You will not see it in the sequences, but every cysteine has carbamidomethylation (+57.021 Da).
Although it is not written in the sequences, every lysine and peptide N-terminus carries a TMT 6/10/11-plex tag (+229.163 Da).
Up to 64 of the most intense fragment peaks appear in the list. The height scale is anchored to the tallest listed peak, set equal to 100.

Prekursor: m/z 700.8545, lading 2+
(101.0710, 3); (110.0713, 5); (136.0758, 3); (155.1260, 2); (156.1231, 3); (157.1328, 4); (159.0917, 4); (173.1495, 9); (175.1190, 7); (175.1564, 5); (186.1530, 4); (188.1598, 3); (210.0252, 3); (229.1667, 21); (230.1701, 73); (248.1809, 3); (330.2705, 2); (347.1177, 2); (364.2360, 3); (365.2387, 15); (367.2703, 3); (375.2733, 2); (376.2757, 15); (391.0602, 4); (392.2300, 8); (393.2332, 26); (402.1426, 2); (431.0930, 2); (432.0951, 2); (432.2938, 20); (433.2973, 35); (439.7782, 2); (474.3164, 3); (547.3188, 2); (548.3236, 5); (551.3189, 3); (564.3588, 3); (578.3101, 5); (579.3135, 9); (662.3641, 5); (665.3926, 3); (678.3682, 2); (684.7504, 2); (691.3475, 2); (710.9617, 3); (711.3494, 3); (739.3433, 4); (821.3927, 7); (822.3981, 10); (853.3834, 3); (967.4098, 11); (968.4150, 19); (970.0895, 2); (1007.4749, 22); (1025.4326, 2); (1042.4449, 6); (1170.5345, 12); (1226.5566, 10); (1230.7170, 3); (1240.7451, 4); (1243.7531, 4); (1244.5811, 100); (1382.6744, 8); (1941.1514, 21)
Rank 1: YWCNDGK (prob. 0.99)
Modifications: only the fixed ones
Calculated monoisotopic mass: 1399.6960 Da
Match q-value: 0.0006
From protein: Lysozyme C (LYZ, P61626)
Stretches of unproven order: none
Peaks accounted for: [(376.2757, "y1"), (433.2973, "y2"), (548.3236, "y3"), (662.3641, "y4"), (822.3981, "y5"), (393.2332, "b1"), (579.3135, "b2"), (739.3433, "b3"), (853.3834, "b4"), (968.4150, "b5"), (1025.4326, "b6"), (365.2387, "a1"), (551.3189, "a2"), (711.3494, "a3"), (136.0758, "Imm-Y"), (159.0917, "Imm-W"), (230.1701, "cleaved tag")]

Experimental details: This one is from Homo sapiens. Conditions of this sample: material: esophageal biopsy; multiplexed: Barrett's esophagus, paired adjacent normal and non-Barrett's control biopsies. Digested with trypsin. What were the spectra measured on? Q Exactive HF-X. Fragment m/z values are singly charged equivalents where a charge could be assigned, and as recorded otherwise.